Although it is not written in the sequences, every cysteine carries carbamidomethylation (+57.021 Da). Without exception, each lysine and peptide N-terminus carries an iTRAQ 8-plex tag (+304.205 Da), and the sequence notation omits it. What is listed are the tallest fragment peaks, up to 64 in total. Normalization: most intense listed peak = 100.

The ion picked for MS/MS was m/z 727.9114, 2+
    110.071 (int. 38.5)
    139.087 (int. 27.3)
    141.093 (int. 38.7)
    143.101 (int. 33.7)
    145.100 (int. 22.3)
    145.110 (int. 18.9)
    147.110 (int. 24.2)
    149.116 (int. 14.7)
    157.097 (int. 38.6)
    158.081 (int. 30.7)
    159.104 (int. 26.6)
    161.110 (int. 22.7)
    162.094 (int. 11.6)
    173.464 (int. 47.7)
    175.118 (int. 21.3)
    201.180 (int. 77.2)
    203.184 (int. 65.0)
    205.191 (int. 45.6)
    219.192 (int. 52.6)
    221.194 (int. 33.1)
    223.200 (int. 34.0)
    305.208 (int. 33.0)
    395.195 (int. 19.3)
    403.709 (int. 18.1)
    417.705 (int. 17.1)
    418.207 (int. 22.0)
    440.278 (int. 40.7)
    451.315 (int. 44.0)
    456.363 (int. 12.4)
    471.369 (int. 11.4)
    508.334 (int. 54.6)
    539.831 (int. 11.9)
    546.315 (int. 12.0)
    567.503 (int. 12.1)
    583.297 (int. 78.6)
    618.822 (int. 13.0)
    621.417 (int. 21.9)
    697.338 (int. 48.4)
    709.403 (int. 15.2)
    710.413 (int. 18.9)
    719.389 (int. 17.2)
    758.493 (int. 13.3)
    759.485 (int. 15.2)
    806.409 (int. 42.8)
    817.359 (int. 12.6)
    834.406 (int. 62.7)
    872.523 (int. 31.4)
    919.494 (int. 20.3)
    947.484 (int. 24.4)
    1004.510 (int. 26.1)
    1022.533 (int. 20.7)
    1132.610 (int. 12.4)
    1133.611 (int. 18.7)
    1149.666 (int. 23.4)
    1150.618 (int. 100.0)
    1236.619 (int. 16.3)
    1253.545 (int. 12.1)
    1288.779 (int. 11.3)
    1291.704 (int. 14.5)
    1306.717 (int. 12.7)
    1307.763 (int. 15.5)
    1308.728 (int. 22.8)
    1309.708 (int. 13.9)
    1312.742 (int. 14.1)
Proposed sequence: YDNHLGK
Confidence in the match: 95%
Precursor error: -3.9 ppm | Intensity explained: 35% | Backbone bonds with an ion: 5 of 6 | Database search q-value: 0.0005 | Measured neutral mass: 1453.808 Da | Termini: one end was not made by the enzyme | Residues the ladder does not order: Y1-D2
Assignments: 110.07 immonium H; 305.21 intact tag; 417.71 b(4)²⁺; 440.28 a(1); 451.32 y(1); 508.33 y(2); 583.30 b(2); 621.42 y(3); 697.34 b(3); 719.39 p-NH3²⁺; 758.49 y(4); 806.41 a(4); 817.36 b(4)-NH3; 834.41 b(4); 872.52 y(5); 919.49 a(5); 947.48 b(5); 1004.51 b(6)

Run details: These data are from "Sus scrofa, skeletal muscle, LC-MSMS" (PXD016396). Origin (species): Sus scrofa domesticus. Experimental condition: run type: fraction series; strain: Duroc x Landrace x Large White crossbred; material: longissimus dorsi skeletal muscle; multiplexed diets: control (1.31% lysine), lysine deficiency (0.83% lysine), lysine rescue, pooled reference; fraction: 12. The sample was digested using trypsin. Acquired on Orbitrap Fusion with HCD.